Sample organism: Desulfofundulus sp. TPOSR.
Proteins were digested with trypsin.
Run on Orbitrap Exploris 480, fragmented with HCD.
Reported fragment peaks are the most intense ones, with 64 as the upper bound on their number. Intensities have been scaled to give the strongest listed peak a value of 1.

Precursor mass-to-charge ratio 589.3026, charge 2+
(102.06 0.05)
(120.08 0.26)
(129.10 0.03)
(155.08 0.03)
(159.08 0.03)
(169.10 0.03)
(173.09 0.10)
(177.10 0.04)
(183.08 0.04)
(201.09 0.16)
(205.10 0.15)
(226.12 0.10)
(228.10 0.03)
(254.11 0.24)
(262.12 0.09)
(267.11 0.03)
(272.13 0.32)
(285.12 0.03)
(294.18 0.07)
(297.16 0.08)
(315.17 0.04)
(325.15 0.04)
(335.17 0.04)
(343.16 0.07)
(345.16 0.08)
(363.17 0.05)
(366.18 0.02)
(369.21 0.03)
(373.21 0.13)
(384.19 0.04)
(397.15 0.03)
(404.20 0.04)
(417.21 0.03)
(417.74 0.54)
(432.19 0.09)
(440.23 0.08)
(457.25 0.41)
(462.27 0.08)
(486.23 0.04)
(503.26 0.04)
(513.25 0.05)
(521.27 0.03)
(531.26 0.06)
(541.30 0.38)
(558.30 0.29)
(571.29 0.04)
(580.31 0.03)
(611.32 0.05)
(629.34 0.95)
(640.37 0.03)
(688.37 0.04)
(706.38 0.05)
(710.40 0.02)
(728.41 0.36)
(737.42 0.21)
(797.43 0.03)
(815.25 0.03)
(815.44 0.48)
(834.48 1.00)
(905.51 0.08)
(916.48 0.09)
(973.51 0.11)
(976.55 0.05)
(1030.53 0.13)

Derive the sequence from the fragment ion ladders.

For the precursor at m/z 589.3026 in charge state 2+, the neutral mass is 1176.591 Da.

y series, C-terminal end first, starting from the mass of water plus a proton (19.018):
y? 457.25: +438.23 = an unassigned stretch
y? 558.30: +101.05 = T
y? 629.34: +71.04 = A
y? 728.41: +99.07 = V
y? 815.44: +87.03 = S
y? 916.48: +101.04 = T
y? 973.51: +57.03 = G
y? 1030.53: +57.02 = G
How far from the last y ion to MH+? 147.07 = F

From a start of one proton (1.007), the b ions read from the N-terminal end:
b2 205.10: +204.09 = a gap (could be F + G, in either order)
b3 262.12: +57.02 = G
b4 363.17: +101.05 = T

So far the sequence reads FGGTSVAT<gap 438.23>, with masses in place of the unread parts.

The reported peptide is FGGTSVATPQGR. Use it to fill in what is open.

- PQGR: calculated 438.234, observed 438.23
The whole peptide comes to 1176.589 Da, against 1176.591 measured.

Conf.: near certain, 99%
Peak annotations: {"629.34": "y6", "815.44": "y8", "457.25": "y4", "728.41": "y7", "558.30": "y5", "120.08": "F immonium", "205.10": "b2", "1030.53": "y11", "973.51": "y10", "226.12": "int(PQ)", "173.09": "int(AT)", "262.12": "b3", "432.19": "b5-H2O", "916.48": "y9", "345.16": "b4-H2O", "440.23": "y4-NH3", "531.26": "b6-H2O", "363.17": "b4", "611.32": "y6-H2O", "335.17": "a4", "177.10": "a2", "384.19": "int(TPQG)", "159.08": "int(GT)", "580.31": "p-H2O(2+)", "797.43": "y8-H2O", "369.21": "int(VATP)", "155.08": "int(AT-H2O)", "710.40": "y7-H2O"}